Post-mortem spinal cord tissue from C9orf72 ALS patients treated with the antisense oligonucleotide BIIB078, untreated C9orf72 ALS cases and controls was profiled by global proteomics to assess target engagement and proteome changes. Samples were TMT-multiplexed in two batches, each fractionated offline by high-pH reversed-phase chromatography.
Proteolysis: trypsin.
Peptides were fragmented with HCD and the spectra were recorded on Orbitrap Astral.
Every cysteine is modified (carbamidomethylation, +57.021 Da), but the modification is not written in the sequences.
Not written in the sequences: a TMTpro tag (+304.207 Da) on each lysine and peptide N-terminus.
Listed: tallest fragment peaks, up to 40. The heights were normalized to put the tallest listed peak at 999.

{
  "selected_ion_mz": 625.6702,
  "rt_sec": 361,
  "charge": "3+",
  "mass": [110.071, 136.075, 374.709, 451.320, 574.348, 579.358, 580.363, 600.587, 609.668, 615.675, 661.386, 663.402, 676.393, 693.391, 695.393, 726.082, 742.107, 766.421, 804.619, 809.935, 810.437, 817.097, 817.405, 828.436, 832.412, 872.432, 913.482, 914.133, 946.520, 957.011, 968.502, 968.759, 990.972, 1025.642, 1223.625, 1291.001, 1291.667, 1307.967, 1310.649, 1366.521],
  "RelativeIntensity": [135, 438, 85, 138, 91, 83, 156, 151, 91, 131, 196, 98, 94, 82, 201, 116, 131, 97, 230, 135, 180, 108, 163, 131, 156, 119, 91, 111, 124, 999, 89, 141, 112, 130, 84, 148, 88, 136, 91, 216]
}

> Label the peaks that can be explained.
451.320 -> y(1) | 580.363 -> y(2) | 695.393 -> y(3) | 766.421 -> y(4) | 661.386 -> b(4) | 946.520 -> b(7) | 374.709 -> y(4)-H2O^2 | 968.502 -> y(6)-H2O | 136.075 -> Imm-Y

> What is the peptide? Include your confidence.
AEGVIDGYADEK (almost certain)